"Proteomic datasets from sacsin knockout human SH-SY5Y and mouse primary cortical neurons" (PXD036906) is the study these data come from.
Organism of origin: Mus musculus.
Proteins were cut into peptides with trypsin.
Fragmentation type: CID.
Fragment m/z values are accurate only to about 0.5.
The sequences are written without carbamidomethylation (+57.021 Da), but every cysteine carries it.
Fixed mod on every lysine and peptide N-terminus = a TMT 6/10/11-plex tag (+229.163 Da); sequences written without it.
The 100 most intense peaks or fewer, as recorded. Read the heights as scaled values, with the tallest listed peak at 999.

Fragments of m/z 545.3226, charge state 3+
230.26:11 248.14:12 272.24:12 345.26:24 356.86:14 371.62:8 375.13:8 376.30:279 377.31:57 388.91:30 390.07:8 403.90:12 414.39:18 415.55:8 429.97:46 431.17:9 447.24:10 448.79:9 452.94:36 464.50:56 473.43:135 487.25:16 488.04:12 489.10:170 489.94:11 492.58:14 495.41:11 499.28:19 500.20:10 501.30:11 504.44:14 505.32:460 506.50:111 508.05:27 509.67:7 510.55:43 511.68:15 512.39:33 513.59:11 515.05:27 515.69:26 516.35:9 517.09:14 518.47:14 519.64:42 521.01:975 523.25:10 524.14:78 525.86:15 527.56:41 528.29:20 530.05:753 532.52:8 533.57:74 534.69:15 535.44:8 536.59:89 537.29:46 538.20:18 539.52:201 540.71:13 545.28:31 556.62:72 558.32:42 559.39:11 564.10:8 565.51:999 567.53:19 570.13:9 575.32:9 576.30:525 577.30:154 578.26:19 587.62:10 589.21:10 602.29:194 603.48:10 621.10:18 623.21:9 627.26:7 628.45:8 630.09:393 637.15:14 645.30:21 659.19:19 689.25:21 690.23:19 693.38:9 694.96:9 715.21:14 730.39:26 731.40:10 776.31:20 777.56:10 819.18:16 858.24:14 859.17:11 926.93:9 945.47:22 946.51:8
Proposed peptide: LASTQQSLAEK
Probability correct: 0.99
Close rivals: none in contention
PTMs: only the fixed ones
Molecular formula: C65[13C]8H126N16[15N]2O23
Error: +0.5 ppm
Cleavages seen: 7 of 10
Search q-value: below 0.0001
Protein: ERC protein 2 (Erc2, Q6PH08)
Location: 823-833
Taxon: Mus musculus
Stretches of unproven order: L1-T4
Assigned peaks:
- 376.30: y(1)
- 505.32: y(2)
- 576.30: y(3)
- 689.25: y(4)
- 345.26: y(4)^2+
- 776.31: y(5)
- 388.91: y(5)^2+
- 452.94: y(6)^2+
- 602.29: b(4)
- 730.39: b(5)
- 429.97: b(6)^2+
- 945.47: b(7)
- 530.05: b(8)^2+
- 565.51: b(9)^2+
- 630.09: b(10)^2+
- 521.01: b(8)-H2O^2+
- 473.43: b(7)^2+ or a(3)
- 539.52: prec-H2O^3+
- 377.31: y(1) 13C
- 506.50: y(2) 13C
- 577.30: y(3) 13C
- 603.48: b(4) 13C
- 731.40: b(5) 13C
- 946.51: b(7) 13C